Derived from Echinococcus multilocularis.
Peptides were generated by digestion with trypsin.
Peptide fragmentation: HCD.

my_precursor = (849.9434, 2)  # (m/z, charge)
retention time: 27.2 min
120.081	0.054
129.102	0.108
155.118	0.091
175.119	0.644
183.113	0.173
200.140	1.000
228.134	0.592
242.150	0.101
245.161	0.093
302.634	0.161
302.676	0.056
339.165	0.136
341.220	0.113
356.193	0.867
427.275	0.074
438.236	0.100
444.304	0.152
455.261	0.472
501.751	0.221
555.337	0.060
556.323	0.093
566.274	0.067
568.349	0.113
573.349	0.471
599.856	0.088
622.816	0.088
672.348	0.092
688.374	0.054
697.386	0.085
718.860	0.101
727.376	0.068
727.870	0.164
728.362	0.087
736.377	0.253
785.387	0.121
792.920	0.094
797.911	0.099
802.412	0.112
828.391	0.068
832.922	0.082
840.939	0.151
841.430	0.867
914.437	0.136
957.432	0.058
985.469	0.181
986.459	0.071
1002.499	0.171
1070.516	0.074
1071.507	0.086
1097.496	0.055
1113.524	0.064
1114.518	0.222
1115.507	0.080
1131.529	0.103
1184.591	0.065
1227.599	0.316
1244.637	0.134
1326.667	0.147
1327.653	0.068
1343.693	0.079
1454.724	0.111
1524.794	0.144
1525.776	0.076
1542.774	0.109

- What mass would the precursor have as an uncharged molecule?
  From (m/z − 1.00728) × 2 we get 1697.872 Da.

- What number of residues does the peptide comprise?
  14 residues.

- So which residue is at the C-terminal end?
  Arginine (R).

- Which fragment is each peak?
  - a2, 200.140
- b3, 356.193
- prec-NH3++, 841.430
- y1, 175.119
- b2, 228.134
- b4, 455.261
- y4, 573.349
- y10-NH3, 1227.599
- y12++, 736.377
- y9-NH3, 1114.518
- y8++, 501.751
- y8-NH3, 985.469
- y8, 1002.499
- y12-NH3++, 727.870
- y3, 444.304
- prec-H2O++, 840.939
- y11-NH3, 1326.667
- y7-NH3, 914.437
- b3-NH3, 339.165
- y10, 1244.637
- y6-NH3, 785.387
- b5, 568.349
- internal IQV, 341.220
- y6, 802.412
- y12-NH3, 1454.724
- y9, 1131.529
- internal IQ, 242.150
- b4-NH3, 438.236
- y13++, 792.920
- y4-NH3, 556.323
- y11++, 672.348
- y10++, 622.816
- b6, 697.386
- y11, 1343.693
- y3-NH3, 427.275
- y12-H2O++, 727.376
- y9++, 566.274
- y9-H2O, 1113.524
- y4-H2O, 555.337
- y5, 688.374

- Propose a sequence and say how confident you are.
  NIQVLEAENDELRR
Confidence: confident, 99%

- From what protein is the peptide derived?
  Expressed conserved protein (EmuJ_000124000, A0A087VZ83), residues 97 to 110.

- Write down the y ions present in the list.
  y1, y3, y4, y5, y6, y8, y9, y10, y11, y12 and y13.